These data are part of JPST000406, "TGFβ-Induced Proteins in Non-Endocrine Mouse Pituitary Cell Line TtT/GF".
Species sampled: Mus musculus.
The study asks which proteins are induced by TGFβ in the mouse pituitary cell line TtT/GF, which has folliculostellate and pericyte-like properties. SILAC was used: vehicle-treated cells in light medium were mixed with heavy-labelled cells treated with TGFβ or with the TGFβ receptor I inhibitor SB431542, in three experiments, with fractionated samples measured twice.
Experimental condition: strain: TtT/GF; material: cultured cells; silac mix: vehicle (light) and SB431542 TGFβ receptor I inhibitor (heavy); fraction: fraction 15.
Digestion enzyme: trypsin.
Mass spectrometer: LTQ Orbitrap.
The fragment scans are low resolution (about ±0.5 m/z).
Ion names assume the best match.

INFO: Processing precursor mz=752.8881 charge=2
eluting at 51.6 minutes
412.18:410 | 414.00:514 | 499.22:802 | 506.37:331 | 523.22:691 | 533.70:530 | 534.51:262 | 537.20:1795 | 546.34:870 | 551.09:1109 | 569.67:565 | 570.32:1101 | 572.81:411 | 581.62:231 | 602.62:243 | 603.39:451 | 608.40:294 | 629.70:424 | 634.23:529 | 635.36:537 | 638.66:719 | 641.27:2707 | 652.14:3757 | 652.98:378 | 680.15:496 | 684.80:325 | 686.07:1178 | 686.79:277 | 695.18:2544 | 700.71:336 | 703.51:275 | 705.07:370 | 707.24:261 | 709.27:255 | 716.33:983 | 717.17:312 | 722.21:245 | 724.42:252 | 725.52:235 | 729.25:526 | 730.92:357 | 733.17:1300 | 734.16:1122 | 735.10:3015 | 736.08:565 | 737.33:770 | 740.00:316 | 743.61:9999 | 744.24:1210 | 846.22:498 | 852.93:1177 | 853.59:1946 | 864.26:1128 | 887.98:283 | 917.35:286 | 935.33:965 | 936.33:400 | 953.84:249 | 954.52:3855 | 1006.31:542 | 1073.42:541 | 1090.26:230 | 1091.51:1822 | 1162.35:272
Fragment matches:
ion	m/z
y3	412.18
y4	499.22
y5	570.32
y6	641.27
y8	853.59
y9	954.52
y10	1091.51
y10^2+	546.34
y13^2+	695.18
b4	414.00
b5	551.09
b6	652.14
b8	864.26
b9	935.33
y7-NH3	737.33
y10-H2O	1073.42
y10-H2O^2+	537.20
b6-H2O	634.23
b6-NH3	635.36
b7-H2O	733.17
b9-H2O	917.35
a5	523.22
p-H2O^2+	743.61
b6 iso1	652.98
Possible identities:
#1 DLNAHTVLAASC(cam)AR(+6) (confident)
Modified residues: carbamidomethylation on C12 and a heavy SILAC label on R14 | Molecular formula: C55[13C]6H103N21O21S | Theoretical neutral mass: 1503.7559 Da | Species: Mus musculus | Order not fixed by the main ion series: L2-A4, V7-L8, C12-R14